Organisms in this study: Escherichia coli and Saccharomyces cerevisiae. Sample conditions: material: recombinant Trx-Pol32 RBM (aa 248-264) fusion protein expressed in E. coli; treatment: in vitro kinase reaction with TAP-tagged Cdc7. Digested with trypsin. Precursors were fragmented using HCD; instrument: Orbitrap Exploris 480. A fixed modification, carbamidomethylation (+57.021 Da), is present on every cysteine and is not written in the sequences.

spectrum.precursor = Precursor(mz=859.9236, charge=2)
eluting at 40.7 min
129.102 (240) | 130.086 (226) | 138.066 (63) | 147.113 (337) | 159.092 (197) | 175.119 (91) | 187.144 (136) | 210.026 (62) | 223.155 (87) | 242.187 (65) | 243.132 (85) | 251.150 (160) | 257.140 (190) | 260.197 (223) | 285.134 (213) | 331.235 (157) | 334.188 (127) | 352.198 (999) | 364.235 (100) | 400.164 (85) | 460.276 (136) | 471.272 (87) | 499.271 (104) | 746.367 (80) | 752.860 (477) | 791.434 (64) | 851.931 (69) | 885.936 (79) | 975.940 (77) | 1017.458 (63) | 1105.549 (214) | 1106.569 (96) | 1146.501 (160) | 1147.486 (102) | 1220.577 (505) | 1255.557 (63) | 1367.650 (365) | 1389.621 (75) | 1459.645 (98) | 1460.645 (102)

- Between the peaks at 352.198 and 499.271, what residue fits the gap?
  Delta = 147.073; match: phenylalanine (F) (residue mass 147.068).

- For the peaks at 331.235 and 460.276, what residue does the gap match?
  The interval measures 129.041 and matches glutamate (E), residue mass 129.043.

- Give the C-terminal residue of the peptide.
  The residue is lysine (K).

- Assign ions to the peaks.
  147.113 = y1 +K; 260.197 = y2 +L; 331.235 = y3 +A; 460.276 = y4 +E; 791.434 = y7 +SMI; 1105.549 = y10 +GEQ; 1220.577 = y11 +N[+0.9840]; 1367.650 = y12 +F; 752.860 = y13²⁺ +H; 352.198 = b3 +TLH; 499.271 = b4 +F; 1146.501 = b10; 1459.645 = b13 +IEA; 129.102 = y1-H2O; 130.086 = y1-NH3; 242.187 = y2-H2O; 334.188 = b3-H2O; 187.144 = a2; 471.272 = a4; 223.155 = internal-LH-CO; 243.132 = internal-IE; 251.150 = internal-LH; 257.140 = internal-HF-CO; 285.134 = internal-HF; 400.164 = internal-HFN[+0.9840]; 1460.645 = b13 M+1

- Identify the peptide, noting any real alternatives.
  TLHFN[+0.9840]GEQSMIEALK
Match confidence: almost certain, 99%
Could also be: none found

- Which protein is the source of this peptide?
  Adenylate cyclase (cyaA, Q8XAP1, Escherichia coli), residues 607 to 621.

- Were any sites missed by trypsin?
  Missed cleavages: none.